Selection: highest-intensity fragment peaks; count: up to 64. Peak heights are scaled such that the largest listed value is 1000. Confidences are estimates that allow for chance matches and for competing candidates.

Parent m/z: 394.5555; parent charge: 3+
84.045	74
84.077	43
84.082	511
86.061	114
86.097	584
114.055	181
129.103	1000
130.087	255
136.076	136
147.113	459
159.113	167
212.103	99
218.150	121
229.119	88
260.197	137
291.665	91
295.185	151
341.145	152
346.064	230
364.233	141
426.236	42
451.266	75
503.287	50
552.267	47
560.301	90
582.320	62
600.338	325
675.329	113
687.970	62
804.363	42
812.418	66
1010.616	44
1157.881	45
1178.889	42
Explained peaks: imm. E-H2O (84.05); imm. K-NH3 (84.08); a(1) (86.06); imm. L/I (86.10); b(1) (114.06); y(1)-H2O (129.10); y(1)-NH3 (130.09); y(1) (147.11); y(2) (260.20); b(5)^2+ (291.67); internal PNE (341.15); y(4) (503.29); b(5) (582.32); y(5) (600.34); y(7) (812.42)
Interpretation: (+42.01)-AKKPDPNEIK (prob. 99%)
Modifications: acetylation on the N-terminus
Theoretical neutral mass: 1180.6452 Da
Intensity explained: 70%
Bond coverage: 6 of 9
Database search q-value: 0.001
Species: Plasmodium falciparum

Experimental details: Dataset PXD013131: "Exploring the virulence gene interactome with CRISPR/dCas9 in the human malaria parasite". Sample from Plasmodium falciparum 3D7. Sample conditions: strain: 3D7. Enzymatic digestion was performed using trypsin. The mass spectrometer used was Q Exactive HF-X, with HCD as the fragmentation method.